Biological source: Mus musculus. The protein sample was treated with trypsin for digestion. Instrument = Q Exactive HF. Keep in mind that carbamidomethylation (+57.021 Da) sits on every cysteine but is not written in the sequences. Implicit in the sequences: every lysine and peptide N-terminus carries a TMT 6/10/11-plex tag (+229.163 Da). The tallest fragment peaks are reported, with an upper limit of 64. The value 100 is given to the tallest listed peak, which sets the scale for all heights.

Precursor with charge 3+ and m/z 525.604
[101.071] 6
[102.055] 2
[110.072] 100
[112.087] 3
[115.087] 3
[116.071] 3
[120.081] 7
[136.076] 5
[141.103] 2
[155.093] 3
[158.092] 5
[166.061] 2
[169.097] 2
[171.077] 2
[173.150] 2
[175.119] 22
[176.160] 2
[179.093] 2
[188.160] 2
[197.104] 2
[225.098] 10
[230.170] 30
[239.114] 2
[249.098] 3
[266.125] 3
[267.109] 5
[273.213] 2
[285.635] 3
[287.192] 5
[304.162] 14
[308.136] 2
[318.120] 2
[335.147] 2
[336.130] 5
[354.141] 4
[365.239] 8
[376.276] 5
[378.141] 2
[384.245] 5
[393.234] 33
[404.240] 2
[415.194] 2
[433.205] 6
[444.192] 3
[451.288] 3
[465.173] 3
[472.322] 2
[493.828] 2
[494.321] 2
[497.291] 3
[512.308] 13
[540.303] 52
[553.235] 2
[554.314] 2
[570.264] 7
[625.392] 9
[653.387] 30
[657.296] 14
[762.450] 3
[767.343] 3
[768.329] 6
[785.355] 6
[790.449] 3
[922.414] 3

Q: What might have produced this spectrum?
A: YFLHQSHEER - 99%

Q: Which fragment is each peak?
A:
imm(Q): 101.07
imm(E): 102.06
imm(H): 110.07
imm(R-NH3): 112.09
imm(F): 120.08
imm(Y): 136.08
y1-NH3: 158.09
y1: 175.12
internal SH-CO: 197.10
internal SH: 225.10
tag ion: 230.17
internal HE-CO: 239.11
internal HE-H2O: 249.10
internal HQ: 266.13
internal HE: 267.11
y4++: 285.64
y2: 304.16
internal SHE-H2O: 336.13
internal SHE: 354.14
a1: 365.24
b1: 393.23
y3-H2O: 415.19
y3: 433.21
a2: 512.31
b2: 540.30
y4-NH3: 553.24
y4: 570.26
a3: 625.39
b3: 653.39
y5: 657.30
a4: 762.45
y6-H2O: 767.34
y6-NH3: 768.33
y6: 785.36
b4: 790.45
y7: 922.41